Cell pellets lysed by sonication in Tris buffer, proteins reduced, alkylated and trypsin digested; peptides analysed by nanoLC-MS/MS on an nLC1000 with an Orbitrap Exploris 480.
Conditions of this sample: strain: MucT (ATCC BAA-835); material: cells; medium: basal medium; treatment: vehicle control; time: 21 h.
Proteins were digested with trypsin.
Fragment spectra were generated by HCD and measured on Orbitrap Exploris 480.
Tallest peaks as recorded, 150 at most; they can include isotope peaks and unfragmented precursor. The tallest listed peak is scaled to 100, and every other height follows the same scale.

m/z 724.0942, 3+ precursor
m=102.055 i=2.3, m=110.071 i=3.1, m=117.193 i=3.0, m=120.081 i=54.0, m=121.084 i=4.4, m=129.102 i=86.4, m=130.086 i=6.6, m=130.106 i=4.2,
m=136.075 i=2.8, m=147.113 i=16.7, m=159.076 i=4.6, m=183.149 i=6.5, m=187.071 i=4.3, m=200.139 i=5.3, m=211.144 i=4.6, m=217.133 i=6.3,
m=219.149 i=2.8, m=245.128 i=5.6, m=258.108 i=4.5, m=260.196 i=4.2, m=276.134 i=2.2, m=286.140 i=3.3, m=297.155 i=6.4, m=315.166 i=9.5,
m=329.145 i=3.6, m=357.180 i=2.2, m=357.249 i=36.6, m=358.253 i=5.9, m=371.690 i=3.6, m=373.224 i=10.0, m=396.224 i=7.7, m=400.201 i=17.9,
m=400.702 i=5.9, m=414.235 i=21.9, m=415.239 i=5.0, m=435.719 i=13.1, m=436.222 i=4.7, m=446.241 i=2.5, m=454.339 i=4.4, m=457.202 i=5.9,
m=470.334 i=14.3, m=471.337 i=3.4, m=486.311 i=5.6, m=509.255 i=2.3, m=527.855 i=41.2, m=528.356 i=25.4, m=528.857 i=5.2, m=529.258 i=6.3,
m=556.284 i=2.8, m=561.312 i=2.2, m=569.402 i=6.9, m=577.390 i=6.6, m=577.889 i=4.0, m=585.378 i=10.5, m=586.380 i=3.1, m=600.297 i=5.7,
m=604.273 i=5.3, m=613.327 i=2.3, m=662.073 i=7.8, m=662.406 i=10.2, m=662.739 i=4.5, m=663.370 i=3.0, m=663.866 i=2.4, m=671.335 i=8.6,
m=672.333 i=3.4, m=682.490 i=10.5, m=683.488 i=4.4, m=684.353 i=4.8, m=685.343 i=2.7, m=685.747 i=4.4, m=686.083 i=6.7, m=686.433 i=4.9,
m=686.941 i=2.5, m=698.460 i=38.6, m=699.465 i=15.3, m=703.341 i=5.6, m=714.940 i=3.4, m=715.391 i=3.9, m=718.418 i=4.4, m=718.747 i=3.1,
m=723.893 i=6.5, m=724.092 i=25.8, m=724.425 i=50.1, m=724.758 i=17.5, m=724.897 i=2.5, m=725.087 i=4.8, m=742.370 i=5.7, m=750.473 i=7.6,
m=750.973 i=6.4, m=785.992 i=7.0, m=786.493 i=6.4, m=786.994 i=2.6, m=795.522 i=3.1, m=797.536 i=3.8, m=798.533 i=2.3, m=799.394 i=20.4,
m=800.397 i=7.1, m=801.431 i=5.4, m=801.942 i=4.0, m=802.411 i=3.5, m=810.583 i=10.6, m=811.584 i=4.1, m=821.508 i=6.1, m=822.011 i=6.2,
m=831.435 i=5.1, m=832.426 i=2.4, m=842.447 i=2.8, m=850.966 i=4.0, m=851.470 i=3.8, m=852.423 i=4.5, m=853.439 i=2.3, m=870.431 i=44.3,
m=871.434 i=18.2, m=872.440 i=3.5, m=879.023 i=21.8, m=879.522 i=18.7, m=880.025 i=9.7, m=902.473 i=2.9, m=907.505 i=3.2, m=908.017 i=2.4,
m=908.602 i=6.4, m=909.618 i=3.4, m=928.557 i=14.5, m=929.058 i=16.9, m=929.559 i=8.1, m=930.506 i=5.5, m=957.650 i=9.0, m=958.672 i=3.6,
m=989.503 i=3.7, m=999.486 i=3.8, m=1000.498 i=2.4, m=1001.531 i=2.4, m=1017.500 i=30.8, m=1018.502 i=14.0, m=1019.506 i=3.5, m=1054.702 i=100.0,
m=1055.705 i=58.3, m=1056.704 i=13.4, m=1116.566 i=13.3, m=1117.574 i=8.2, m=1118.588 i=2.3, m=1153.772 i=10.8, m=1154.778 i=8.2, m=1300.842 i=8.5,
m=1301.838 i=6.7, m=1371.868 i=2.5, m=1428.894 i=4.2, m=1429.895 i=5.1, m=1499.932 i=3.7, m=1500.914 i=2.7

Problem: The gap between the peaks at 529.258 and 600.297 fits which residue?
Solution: They sit 71.039 apart, and that matches alanine (A) (residue mass 71.037).

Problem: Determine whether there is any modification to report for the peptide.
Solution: No.

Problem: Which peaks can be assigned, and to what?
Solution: 120.081 imm(F), 121.084 imm(F) isotope, 129.102 y1-H2O, 130.086 y1-NH3, 130.106 y1-H2O isotope, 147.113 y1, 159.076 a2, 183.149 int(LP-CO), 187.071 b2, 200.139 int(AK), 211.144 int(LP), 217.133 int(PF-CO), 245.128 int(PF), 258.108 int(DAA), 260.196 y2, 276.134 int(GAF), 286.140 int(VDA), 297.155 b3-H2O, 315.166 b3, 329.145 int(DAAA), 357.249 y3, 358.253 y3 isotope, 371.690 b8²⁺, 373.224 int(PFK), 396.224 b4-H2O, 400.201 b9²⁺, 400.702 b9²⁺ isotope, 414.235 b4, 415.239 b4 isotope, 435.719 b10²⁺, 436.222 b10²⁺ isotope, 454.339 int(KLVL), 470.334 y4, 471.337 y4 isotope, 486.311 int(PFKL), 509.255 b11²⁺, 527.855 y9²⁺, 528.356 y9²⁺ isotope, 528.857 y9²⁺ 2nd isotope, 529.258 b5, 569.402 y5, 577.390 y10²⁺, 577.889 y10²⁺ isotope, 585.378 int(PFKLV), 586.380 int(PFKLV) isotope, 600.297 b6, 662.073 y19³⁺, 662.406 y19³⁺ isotope, 662.739 y19³⁺ 2nd isotope, 671.335 b7, 672.333 b7 isotope, 682.490 y6, 683.488 y6 isotope, 685.747 y20³⁺, 686.083 y20³⁺ isotope, 698.460 int(PFKLVL), 699.465 int(PFKLVL) isotope, 718.418 p-NH3³⁺, 718.747 p-NH3³⁺ isotope, 724.092 p³⁺, 724.425 p³⁺ isotope, 724.758 p³⁺ 2nd isotope, 725.087 p³⁺ 3rd isotope, 742.370 b8, 750.473 y14²⁺, 750.973 y14²⁺ isotope, 785.992 y15²⁺, 786.493 y15²⁺ isotope, 786.994 y15²⁺ 2nd isotope, 799.394 b9, 800.397 b9 isotope, 801.431 b16²⁺, 810.583 y7, 811.584 y7 isotope, 821.508 y16²⁺, 822.011 y16²⁺ isotope, 850.966 b17²⁺, 851.470 b17²⁺ isotope, 852.423 b10-H2O, 870.431 b10, 871.434 b10 isotope, 872.440 b10 2nd isotope, 879.023 y17²⁺, 879.522 y17²⁺ isotope, 880.025 y17²⁺ 2nd isotope, 907.505 b18²⁺, 928.557 y18²⁺, 929.058 y18²⁺ isotope, 929.559 y18²⁺ 2nd isotope, 957.650 y8, 989.503 a11, 999.486 b11-H2O, 1000.498 b11-H2O isotope, 1017.500 b11, 1018.502 b11 isotope, 1019.506 b11 2nd isotope, 1054.702 y9, 1055.705 y9 isotope, 1056.704 y9 2nd isotope, 1116.566 b12, 1117.574 b12 isotope, 1153.772 y10, 1154.778 y10 isotope, 1300.842 y11, 1301.838 y11 isotope, 1371.868 y12, 1428.894 y13, 1429.895 y13 isotope, 1499.932 y14

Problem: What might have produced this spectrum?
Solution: DAKVDAAAGAFVPFKLVLPLK
Confidence: 0.99